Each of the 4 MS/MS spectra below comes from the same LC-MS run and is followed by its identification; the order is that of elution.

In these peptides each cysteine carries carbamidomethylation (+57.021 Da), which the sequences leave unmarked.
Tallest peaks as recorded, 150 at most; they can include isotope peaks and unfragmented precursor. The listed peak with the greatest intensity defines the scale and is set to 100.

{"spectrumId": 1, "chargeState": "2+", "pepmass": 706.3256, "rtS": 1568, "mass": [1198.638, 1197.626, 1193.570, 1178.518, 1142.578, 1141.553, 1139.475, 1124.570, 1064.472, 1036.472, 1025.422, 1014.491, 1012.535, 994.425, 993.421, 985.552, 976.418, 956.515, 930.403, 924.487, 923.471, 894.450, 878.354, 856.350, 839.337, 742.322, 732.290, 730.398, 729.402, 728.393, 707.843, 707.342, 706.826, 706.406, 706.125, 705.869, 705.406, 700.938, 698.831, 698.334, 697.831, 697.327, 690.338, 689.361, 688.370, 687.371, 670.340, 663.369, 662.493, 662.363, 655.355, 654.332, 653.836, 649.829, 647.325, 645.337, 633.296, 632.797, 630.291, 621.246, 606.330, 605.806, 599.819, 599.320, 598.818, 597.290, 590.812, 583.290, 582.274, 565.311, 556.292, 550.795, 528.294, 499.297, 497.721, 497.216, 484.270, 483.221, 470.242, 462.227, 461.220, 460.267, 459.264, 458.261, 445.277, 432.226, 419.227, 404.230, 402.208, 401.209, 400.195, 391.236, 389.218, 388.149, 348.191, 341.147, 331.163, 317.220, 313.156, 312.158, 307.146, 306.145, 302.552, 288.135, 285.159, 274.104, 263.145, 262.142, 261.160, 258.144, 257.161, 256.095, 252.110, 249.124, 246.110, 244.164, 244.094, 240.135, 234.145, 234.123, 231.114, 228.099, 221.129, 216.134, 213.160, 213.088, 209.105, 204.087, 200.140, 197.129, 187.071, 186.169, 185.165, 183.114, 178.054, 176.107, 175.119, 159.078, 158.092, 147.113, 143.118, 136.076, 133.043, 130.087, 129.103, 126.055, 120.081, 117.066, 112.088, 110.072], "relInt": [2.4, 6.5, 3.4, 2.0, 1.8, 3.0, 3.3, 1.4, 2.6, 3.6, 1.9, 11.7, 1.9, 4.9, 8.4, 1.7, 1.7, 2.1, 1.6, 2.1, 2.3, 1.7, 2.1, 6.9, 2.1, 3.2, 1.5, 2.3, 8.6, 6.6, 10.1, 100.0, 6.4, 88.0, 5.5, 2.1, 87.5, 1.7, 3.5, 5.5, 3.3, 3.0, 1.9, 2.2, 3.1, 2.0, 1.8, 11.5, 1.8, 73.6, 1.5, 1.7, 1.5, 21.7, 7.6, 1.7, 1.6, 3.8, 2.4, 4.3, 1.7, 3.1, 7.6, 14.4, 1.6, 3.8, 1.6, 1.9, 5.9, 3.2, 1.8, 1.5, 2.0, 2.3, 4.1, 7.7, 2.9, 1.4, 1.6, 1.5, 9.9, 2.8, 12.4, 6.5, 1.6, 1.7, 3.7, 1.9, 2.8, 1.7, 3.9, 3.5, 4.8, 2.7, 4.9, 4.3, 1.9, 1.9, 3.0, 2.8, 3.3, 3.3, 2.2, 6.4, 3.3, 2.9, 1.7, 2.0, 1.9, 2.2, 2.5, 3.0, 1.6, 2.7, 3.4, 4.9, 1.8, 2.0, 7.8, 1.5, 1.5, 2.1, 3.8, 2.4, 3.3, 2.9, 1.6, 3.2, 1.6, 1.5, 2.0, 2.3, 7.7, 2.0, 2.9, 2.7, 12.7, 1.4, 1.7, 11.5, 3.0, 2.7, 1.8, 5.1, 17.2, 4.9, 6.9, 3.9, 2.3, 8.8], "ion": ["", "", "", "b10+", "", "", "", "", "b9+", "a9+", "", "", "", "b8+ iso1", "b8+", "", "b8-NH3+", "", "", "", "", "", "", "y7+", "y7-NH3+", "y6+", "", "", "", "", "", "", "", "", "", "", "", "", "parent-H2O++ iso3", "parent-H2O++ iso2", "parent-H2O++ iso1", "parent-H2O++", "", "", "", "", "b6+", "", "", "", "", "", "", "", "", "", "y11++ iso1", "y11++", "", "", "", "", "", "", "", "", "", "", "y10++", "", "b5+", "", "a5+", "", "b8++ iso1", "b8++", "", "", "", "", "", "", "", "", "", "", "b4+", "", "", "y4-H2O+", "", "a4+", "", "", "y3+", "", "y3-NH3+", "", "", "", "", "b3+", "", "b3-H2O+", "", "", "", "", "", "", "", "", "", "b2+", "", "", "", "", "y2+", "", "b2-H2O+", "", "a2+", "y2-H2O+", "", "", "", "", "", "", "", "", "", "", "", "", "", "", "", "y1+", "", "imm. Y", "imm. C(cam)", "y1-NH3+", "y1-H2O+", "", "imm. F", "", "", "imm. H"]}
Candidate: FTGIHNCYANSK
Chance of being right: 0.99
Molecular formula: C61H90N18O19S | Order not fixed by the main ion series: C7-Y8

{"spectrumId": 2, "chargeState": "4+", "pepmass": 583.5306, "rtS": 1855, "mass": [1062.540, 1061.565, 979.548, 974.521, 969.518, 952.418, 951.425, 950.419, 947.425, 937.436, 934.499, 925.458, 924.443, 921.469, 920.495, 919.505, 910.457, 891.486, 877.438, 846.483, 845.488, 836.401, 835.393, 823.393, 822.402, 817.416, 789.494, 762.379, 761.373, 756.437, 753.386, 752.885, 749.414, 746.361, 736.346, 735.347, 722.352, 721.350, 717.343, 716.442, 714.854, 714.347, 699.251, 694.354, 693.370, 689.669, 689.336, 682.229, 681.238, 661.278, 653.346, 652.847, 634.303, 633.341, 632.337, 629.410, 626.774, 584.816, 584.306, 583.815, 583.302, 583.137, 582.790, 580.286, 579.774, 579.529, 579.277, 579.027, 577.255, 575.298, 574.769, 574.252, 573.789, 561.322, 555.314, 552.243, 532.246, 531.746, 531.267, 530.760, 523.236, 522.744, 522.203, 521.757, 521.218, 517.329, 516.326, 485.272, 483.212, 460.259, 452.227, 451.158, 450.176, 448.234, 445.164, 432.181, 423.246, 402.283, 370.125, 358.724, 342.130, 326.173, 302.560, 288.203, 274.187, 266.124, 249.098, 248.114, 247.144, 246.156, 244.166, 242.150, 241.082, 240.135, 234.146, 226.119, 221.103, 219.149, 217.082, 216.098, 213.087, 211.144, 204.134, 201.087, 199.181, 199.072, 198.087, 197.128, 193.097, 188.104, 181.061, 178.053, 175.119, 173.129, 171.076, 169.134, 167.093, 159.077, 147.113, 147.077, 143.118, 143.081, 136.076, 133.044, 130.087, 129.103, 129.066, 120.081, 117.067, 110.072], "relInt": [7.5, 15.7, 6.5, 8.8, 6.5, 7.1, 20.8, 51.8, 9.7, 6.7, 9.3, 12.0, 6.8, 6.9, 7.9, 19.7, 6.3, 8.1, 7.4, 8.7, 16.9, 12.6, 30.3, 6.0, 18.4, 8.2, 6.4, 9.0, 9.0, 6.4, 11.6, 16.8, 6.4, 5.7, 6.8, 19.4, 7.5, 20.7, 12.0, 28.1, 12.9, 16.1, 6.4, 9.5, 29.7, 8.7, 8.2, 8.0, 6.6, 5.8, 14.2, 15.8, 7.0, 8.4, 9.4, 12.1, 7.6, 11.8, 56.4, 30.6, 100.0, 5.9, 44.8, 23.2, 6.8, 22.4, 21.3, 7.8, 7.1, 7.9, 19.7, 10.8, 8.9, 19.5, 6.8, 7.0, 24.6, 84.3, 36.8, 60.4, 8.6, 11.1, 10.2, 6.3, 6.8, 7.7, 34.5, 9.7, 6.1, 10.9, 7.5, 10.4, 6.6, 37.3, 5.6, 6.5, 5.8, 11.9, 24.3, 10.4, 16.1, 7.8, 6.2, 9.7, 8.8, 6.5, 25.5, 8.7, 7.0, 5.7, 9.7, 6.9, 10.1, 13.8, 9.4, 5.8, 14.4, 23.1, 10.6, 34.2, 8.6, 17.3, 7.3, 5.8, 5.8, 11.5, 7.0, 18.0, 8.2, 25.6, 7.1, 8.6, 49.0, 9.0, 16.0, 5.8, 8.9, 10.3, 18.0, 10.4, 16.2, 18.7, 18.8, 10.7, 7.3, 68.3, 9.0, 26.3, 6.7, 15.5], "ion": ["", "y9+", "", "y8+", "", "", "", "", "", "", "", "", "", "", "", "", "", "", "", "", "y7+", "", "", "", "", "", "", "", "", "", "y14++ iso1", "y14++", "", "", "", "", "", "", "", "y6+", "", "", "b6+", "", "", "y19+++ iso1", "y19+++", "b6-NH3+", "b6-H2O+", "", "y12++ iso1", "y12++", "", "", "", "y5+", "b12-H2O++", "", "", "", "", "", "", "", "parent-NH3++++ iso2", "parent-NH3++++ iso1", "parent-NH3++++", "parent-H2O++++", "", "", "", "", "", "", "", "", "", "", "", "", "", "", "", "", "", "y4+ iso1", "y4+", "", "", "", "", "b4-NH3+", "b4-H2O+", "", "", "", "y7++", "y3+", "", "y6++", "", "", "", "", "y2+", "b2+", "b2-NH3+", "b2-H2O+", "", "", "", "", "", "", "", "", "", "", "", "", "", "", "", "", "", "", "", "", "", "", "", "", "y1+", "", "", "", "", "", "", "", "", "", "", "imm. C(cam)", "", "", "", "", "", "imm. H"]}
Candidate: QHSDACKAESGVSEESLNKVR
Chance of being right: 0.99
Molecular formula: C93H155N31O37S | Order not fixed by the main ion series: Q1-H2, S3-C6, A8-E9, S10-V12

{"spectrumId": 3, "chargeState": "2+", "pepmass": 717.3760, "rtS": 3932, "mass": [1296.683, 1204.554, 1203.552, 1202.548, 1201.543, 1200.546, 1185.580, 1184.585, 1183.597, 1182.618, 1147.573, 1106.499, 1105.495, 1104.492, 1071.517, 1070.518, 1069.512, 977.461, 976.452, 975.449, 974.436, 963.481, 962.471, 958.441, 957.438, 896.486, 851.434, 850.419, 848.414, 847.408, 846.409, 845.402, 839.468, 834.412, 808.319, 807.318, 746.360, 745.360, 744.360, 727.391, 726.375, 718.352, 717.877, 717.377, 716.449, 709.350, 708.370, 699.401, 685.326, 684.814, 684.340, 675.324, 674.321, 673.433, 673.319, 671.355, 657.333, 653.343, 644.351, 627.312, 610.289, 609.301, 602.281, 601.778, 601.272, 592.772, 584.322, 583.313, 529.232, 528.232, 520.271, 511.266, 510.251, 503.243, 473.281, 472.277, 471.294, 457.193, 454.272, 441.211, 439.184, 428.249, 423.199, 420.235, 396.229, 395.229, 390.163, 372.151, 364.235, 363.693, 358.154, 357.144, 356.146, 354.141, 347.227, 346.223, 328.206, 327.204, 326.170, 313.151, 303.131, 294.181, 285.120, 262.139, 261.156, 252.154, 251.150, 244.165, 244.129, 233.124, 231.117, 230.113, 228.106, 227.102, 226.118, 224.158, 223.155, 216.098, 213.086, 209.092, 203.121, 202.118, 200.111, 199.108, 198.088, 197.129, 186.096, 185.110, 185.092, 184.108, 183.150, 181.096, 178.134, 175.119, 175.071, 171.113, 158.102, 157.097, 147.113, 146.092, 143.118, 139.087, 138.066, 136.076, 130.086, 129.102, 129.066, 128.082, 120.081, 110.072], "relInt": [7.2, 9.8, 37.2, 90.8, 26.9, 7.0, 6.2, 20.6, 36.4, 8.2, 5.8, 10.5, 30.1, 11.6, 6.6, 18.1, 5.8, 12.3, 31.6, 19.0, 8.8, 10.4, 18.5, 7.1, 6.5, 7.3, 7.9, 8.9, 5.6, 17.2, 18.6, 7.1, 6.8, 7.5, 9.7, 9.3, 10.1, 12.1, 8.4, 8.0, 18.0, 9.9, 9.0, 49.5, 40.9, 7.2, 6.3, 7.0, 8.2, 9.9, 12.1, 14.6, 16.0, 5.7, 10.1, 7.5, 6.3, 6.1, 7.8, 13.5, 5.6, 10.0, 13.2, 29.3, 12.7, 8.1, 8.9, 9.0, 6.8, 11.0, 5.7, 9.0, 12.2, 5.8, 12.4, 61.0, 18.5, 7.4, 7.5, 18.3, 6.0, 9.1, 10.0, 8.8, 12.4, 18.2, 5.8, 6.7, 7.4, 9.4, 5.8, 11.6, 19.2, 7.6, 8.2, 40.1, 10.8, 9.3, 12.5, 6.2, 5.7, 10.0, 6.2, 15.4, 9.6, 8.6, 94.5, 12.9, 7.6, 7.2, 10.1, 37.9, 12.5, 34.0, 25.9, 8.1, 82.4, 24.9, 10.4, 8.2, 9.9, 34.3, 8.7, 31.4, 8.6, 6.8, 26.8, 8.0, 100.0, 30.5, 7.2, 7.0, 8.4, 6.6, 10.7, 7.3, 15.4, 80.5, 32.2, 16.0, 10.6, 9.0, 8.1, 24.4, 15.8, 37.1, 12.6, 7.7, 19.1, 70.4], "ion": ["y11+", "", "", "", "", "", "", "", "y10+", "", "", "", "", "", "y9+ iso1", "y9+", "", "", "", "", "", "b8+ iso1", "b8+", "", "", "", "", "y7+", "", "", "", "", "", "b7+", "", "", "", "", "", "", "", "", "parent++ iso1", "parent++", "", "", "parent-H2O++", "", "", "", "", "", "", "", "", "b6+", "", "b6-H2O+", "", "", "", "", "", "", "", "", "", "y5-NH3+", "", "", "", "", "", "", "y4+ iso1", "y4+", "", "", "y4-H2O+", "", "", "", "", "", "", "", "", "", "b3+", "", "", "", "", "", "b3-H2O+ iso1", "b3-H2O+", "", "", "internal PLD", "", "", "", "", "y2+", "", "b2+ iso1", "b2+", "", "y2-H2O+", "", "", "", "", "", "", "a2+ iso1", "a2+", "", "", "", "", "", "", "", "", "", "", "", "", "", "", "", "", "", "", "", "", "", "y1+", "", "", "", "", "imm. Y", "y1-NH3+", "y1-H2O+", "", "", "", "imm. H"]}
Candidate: HLLGYSYQPLDK
Chance of being right: 0.99
Molecular formula: C67H100N16O19 | Order not fixed by the main ion series: G4-Y5, P9-L10

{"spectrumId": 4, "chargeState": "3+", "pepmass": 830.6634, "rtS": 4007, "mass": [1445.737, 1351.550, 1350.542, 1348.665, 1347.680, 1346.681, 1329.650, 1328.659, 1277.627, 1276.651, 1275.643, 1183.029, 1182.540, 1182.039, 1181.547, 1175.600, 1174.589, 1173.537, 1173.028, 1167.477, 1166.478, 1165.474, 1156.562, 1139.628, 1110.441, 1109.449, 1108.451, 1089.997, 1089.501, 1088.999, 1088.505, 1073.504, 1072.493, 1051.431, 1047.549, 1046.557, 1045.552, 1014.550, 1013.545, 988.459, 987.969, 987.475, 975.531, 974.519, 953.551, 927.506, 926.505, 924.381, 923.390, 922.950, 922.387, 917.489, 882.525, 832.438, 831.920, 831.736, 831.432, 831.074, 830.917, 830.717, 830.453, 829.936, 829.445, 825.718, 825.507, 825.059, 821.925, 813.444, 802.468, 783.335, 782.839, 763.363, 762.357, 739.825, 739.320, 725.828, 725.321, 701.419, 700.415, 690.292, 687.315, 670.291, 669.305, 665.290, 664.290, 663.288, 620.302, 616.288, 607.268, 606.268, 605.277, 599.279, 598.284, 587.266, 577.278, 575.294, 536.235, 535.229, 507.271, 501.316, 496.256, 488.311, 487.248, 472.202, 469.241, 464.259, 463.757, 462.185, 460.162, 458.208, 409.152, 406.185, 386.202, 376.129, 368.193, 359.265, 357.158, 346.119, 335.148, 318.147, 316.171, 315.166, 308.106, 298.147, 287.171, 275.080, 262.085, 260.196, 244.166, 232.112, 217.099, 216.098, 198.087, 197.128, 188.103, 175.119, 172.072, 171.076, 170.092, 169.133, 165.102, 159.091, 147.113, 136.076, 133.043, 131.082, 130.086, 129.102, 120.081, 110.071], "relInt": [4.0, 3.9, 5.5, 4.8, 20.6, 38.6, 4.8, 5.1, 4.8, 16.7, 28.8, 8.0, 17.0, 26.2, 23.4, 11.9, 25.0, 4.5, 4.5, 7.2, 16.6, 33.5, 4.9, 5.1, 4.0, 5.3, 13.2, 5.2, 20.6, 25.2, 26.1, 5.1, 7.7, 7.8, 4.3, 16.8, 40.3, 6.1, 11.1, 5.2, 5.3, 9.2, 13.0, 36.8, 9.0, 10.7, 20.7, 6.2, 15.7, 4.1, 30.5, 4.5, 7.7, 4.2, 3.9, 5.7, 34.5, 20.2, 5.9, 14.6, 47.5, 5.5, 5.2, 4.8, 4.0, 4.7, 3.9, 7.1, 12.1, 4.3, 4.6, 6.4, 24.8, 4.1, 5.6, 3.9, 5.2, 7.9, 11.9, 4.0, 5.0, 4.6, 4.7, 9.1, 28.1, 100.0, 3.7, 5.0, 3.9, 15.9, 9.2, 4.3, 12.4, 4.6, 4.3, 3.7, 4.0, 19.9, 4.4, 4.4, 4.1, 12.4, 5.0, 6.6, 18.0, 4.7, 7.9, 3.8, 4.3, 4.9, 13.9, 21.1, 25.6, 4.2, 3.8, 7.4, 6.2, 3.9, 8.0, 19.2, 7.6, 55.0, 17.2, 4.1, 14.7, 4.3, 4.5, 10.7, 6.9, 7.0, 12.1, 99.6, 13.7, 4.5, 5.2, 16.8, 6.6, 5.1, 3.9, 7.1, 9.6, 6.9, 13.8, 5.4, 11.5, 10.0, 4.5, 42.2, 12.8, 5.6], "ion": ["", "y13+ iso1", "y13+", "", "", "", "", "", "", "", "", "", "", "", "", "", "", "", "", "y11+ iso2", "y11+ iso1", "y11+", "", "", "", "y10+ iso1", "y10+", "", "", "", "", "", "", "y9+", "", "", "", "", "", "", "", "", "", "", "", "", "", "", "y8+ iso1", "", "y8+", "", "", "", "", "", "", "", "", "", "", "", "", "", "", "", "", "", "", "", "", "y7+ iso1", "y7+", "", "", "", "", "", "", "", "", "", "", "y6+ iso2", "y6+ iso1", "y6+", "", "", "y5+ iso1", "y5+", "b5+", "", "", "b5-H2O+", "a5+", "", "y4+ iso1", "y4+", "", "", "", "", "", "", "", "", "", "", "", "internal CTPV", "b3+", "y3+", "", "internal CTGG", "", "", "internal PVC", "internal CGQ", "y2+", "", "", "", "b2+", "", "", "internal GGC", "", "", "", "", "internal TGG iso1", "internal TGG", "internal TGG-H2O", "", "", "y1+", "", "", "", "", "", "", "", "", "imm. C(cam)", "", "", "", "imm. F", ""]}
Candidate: FCTPVCTGGCGQGGECVGAEACR
Chance of being right: 0.99
Molecular formula: C96H152N32O36S5 | Order not fixed by the main ion series: F1-C2, P4-V5, C6-C10, G11-Q12

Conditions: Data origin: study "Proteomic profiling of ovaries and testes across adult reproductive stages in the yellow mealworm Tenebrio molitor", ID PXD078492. Species of origin: Tenebrio molitor. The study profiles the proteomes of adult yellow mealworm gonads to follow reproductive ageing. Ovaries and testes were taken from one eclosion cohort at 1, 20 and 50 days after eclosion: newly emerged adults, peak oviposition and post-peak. Experimental condition: material: ovary; time: 1 days post-eclosion. The peptides come from proteins digested with trypsin. The instrument was Q Exactive HF, and the fragmentation method was HCD.